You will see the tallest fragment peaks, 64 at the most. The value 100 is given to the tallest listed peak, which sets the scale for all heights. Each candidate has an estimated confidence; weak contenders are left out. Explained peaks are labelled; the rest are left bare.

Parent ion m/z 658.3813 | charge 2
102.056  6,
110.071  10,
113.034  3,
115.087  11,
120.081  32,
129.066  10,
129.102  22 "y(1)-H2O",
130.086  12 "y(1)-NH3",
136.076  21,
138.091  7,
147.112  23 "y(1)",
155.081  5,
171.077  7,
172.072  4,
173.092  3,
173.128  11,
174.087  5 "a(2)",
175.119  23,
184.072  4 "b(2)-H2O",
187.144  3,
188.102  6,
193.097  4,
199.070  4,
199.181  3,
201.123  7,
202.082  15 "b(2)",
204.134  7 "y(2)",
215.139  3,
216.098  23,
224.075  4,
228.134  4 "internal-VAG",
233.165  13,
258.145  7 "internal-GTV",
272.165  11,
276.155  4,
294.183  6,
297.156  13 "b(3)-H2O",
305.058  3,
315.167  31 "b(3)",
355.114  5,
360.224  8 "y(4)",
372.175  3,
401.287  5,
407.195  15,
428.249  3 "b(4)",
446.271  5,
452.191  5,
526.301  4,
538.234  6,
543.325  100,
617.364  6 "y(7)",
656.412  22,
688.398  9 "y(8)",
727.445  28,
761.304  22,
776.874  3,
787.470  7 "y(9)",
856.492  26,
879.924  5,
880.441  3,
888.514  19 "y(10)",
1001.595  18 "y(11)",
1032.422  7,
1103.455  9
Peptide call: NSIITVAGTVGVGK
Posterior probability: 99%
Bond coverage: 9 of 13
Organism: Bacillus subtilis

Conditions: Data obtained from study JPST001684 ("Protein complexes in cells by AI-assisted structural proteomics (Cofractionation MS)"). This one is from Bacillus subtilis subsp. subtilis str. 168. enzyme=trypsin. Instrument for these spectra: Q Exactive.